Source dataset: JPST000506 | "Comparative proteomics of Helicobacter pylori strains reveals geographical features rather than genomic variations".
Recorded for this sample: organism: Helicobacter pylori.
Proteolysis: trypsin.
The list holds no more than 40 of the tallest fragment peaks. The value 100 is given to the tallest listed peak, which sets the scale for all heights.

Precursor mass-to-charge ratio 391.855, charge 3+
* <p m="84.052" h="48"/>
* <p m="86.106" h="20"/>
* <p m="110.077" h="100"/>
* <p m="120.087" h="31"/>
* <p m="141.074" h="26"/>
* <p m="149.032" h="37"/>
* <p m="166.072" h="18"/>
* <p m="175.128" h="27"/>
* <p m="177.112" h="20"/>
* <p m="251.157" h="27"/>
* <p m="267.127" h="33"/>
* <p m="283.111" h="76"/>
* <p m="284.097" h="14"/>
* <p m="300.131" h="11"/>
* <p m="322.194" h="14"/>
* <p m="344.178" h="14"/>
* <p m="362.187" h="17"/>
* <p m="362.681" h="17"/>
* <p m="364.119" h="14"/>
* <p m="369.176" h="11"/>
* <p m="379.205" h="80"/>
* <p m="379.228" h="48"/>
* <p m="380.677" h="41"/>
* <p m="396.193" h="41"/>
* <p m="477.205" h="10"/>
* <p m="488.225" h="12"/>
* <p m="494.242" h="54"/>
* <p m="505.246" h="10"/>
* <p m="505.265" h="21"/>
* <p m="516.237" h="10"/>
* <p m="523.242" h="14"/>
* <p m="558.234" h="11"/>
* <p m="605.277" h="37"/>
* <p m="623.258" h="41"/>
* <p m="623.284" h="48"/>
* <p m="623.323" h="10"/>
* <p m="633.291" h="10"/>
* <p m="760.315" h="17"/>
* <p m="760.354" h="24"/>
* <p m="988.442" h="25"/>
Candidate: QGDLHEDGFR (99%)
Modified residues: none; Explained intensity: 45%; Backbone bonds with an ion: 7 of 9; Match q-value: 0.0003
Fragment ions: 322.194 = y2 | 379.205 = y3 | 494.242 = y4 | 623.284 = y5 | 760.354 = y6 | 380.677 = y6^2+ | 988.442 = y8 | 523.242 = y9^2+ | 362.187 = y3-NH3 | 477.205 = y4-NH3 | 605.277 = y5-H2O | 283.111 = b3-H2O | 396.193 = b4-H2O | 267.127 = b5-H2O^2+